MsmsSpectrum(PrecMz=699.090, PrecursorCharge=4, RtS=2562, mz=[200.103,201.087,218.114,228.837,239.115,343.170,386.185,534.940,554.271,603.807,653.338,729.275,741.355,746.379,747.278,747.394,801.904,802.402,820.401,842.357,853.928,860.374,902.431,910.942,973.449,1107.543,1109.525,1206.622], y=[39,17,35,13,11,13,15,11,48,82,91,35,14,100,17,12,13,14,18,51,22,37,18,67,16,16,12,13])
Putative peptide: TNLGQAVSNC[Carbamidomethyl]GNGTRGVWFPRGAAM[Oxidation]R
Conf.: 60%
Measured neutral mass: 2792.331 Da
Assignments: 1107.543: y9, 554.271: y9++, 1206.622: y10, 603.807: y10++

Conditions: Sampled organism(s): Caulobacter vibrioides. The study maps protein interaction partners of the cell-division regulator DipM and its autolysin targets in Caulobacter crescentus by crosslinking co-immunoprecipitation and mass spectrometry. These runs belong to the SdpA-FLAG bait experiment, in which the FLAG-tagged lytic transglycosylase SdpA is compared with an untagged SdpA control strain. Conditions of this sample: strain: NA1000 derivative; material: cells; extract: anti-FLAG co-immunoprecipitation after formaldehyde crosslinking. Proteins were proteolysed with trypsin. Fragmentation: HCD; instrument: Q Exactive Plus.